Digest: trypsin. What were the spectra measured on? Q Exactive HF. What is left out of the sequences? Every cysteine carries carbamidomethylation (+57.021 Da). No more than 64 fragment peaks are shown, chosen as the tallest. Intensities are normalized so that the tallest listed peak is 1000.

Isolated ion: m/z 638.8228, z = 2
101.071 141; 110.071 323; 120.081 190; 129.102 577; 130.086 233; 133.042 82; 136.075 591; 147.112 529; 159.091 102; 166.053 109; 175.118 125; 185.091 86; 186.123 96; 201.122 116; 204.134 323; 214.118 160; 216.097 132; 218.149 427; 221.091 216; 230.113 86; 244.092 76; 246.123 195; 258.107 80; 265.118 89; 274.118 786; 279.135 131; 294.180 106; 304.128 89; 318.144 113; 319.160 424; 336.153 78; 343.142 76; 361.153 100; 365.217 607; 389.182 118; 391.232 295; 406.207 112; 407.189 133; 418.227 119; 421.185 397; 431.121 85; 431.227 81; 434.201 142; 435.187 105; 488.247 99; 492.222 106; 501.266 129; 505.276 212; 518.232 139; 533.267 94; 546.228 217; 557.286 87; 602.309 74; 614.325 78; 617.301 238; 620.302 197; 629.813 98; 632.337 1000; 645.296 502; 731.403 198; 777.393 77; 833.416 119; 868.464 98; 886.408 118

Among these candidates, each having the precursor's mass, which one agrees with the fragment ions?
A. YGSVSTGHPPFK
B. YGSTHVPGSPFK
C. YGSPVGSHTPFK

B

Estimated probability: 99%
Peak assignments: y1 147.11 | y2 294.18 | y3 391.23 | y6 632.34 | y7 731.40 | y8 868.46 | y11++ 557.29 | b2 221.09 | b5 546.23 | b6 645.30 | b9 886.41 | y1-H2O 129.10 | y1-NH3 130.09 | y6-H2O 614.33 | a5 518.23 | a6 617.30 | prec-H2O++ 629.81 | internal GSPF 389.18 | Imm-H 110.07 | Imm-F 120.08 | Imm-Y 136.08